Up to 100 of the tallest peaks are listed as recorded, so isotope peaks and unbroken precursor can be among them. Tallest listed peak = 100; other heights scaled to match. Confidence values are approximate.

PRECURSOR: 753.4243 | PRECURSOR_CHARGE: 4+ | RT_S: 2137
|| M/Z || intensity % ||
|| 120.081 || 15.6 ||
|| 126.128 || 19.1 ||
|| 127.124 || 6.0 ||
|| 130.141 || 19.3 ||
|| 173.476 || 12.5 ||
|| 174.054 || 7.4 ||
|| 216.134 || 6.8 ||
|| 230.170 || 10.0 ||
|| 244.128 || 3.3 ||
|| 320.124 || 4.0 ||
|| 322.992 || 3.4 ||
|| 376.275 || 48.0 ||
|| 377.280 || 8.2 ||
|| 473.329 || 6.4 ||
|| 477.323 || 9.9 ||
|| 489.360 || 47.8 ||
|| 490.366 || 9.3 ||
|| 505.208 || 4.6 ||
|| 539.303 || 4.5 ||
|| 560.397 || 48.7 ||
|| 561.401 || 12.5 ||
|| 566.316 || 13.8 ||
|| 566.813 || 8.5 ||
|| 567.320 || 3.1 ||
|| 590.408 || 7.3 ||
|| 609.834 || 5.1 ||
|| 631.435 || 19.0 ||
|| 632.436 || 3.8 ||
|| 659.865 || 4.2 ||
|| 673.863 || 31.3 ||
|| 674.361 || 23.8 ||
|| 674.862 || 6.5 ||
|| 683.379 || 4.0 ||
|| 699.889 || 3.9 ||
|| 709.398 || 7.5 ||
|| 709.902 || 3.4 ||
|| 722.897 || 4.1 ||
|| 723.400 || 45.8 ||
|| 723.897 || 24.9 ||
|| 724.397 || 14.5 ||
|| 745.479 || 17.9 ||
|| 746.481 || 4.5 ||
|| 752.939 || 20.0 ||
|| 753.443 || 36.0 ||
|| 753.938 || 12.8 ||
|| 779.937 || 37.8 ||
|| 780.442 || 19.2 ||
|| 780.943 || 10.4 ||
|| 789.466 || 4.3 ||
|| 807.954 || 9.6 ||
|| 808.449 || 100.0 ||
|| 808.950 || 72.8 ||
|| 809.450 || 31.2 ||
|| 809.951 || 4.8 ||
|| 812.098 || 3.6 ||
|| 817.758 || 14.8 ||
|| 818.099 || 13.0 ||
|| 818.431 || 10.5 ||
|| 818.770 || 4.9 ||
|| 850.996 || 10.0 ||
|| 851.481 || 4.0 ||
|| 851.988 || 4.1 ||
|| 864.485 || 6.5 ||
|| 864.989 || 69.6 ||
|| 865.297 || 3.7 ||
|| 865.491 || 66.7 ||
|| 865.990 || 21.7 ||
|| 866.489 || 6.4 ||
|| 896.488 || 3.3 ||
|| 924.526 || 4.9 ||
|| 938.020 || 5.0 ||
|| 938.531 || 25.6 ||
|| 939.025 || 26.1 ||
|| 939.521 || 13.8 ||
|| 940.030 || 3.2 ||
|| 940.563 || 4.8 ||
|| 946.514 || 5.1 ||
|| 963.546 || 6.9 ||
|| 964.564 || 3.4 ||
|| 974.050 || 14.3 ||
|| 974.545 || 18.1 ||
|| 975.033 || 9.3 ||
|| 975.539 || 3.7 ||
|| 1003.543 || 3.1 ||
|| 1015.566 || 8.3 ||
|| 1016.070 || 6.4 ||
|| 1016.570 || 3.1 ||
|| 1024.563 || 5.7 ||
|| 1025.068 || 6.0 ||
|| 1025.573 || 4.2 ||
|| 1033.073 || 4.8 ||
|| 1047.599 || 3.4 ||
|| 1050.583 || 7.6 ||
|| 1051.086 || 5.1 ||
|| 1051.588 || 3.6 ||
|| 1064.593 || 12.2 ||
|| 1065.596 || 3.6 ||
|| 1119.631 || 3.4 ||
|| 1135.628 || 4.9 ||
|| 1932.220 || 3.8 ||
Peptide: (+229.16)-AC(+57.02)K(+229.16)PTDSQVLGLFATW(+31.99)NAALK(+229.16), 0.90
Elemental formula: C127[13C]12H223N30[15N]3O38S
Theoretical neutral mass: 3009.6566 Da
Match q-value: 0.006
Residues the ladder does not order: A1-D6
Explained peaks:
808.449  b11++
808.950  b11++ isotope
864.989  b12++
865.491  b12++ isotope
560.397  y3
376.275  y1
489.360  y2
723.400  b9++
779.937  b10++
673.863  b8++
809.450  b11++ 2nd isotope
939.025  b13++ isotope
938.531  b13++
723.897  b9++ isotope
674.361  b8++ isotope
865.990  b12++ 2nd isotope
130.141  tag reporter
780.442  b10++ isotope
126.128  tag reporter
631.435  y4
974.545  b14++ isotope
745.479  y5
120.081  immonium F
724.397  b9++ 2nd isotope
974.050  b14++
566.316  b6++
939.521  b13++ 2nd isotope
561.401  y3 isotope
1064.593  y7
780.943  b10++ 2nd isotope
230.170  whole tag
490.366  y2 isotope
566.813  b6++ isotope
1015.566  b15-H2O++
377.280  y1 isotope
963.546  y6
674.862  b8++ 2nd isotope
866.489  b12++ 3rd isotope
1016.070  b15-H2O++ isotope
127.124  tag reporter
1025.068  b15++ isotope
1024.563  b15++
946.514  y6-NH3
609.834  b7++
1135.628  y8
809.951  b11++ 3rd isotope
505.208  internal ATW(+31.99)N
746.481  y5 isotope
1025.573  b15++ 2nd isotope
320.124  internal TW(+31.99)
632.436  y4 isotope
1065.596  y7 isotope
940.030  b13++ 3rd isotope
1016.570  b15-H2O++ 2nd isotope
567.320  b6++ 2nd isotope

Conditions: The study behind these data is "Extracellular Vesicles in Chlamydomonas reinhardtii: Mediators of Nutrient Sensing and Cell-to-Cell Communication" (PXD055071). The sample was prepared from Chlamydomonas reinhardtii. Sample conditions: material: extracellular vesicles from culture medium. Protein cleavage by trypsin. MS instrument: Orbitrap Fusion | fragmentation: HCD.